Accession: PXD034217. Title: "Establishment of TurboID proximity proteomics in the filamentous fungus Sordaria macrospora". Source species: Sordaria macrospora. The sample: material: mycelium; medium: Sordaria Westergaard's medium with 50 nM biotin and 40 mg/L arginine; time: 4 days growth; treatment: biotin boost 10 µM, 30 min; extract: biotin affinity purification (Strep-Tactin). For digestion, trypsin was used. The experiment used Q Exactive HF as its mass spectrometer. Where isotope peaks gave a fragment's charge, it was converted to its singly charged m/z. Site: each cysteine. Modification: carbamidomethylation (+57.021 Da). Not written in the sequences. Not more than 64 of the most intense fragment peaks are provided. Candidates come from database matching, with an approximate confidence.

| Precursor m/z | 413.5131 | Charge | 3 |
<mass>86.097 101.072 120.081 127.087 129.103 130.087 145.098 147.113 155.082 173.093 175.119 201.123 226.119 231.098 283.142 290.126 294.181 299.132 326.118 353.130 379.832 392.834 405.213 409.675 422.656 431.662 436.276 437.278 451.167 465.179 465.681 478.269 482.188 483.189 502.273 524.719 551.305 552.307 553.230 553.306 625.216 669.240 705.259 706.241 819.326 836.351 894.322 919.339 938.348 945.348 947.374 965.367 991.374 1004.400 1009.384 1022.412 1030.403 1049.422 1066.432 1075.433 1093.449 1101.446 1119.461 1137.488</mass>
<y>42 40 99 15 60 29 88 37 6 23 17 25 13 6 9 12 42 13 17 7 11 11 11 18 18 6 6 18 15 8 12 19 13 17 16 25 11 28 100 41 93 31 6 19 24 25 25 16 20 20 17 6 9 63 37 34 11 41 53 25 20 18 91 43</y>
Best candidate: TATEIDFEFK plus a calcium ion in place of two protons (+37.947 Da), site not determined
Est. probability: 90%
Source protein: Biotin carboxylase (SMACR_09567, A0A8S8ZG96)
Species: Sordaria macrospora
Peak identities: 147.113 y1 +K; 294.181 y2 +F; 836.351 y6; 1066.432 y8 +TE; 1137.488 y9 +A; 379.832 y9(3+); 173.093 b2 +TA; 669.240 b6; 945.348 b8 +FE; 129.103 y1-18; 130.087 y1-17; 405.213 y3-18; 705.259 y5-18; 706.241 y5-17; 353.130 y5-18(2+); 819.326 y6-17; 409.675 y6-18(2+); 947.374 y7-18; 1049.422 y8-17; 524.719 y8-18(2+); 1119.461 y9-18; 155.082 b2-18; 145.098 a2; 231.098 internal TE; 86.097 Imm-L/I; 120.081 Imm-F